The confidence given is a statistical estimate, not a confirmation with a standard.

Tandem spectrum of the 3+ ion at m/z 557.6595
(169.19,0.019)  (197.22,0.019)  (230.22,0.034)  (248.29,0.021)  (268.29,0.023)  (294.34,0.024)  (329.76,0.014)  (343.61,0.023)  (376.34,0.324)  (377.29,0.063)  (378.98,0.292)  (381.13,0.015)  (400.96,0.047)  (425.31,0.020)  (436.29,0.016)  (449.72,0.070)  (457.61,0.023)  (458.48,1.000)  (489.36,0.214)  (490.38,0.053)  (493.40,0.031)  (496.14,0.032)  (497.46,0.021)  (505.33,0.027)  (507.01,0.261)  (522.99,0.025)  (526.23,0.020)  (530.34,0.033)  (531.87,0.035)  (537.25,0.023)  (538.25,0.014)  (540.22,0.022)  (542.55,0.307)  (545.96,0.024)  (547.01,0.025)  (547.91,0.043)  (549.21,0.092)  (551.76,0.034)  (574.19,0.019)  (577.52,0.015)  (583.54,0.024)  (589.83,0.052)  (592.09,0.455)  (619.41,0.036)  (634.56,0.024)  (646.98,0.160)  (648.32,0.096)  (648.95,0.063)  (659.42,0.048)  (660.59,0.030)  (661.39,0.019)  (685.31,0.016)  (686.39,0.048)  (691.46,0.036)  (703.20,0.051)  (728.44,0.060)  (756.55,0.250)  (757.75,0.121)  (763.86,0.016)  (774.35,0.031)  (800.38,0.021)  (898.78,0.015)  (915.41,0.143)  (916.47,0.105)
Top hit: [TMT6plex]-YHGVNDPVAIK[TMT6plex] - confident
Modified residues: a TMT 6/10/11-plex tag on the N-terminus and a TMT 6/10/11-plex tag on K11 | Chemical formula: C71[13C]8H125N17[15N]2O20 | Monoisotopic mass: 1669.9557 Da | Error: +0.6 ppm | Bond coverage: 8 of 10 | Protein match: Pre-mRNA-splicing factor RBM22 (PAPYR_4879, A0ABQ8UN12) | Measured neutral mass: 1669.957 Da
Assignments:
376.34 → y1
377.29 → y1 isotope
378.98 → y5++
458.48 → b6++
489.36 → y2
490.38 → y2 isotope
493.40 → y7++
507.01 → b7++
530.34 → b2
542.55 → y8++
592.09 → b9++
648.32 → b10++
659.42 → y4
686.39 → b4
756.55 → y5
800.38 → b5
915.41 → b6
916.47 → b6 isotope

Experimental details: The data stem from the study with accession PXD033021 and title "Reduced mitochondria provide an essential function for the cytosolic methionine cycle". This sample is of Paratrimastix pyriformis origin. The sample: material: cells; tmt channels: differential centrifugation subcellular fractions (LOPIT). The enzyme used for digestion was trypsin. For these measurements the instrument was Orbitrap Fusion and fragmentation was done by CID. Fragments were measured at unit resolution, so match them within 0.5 m/z.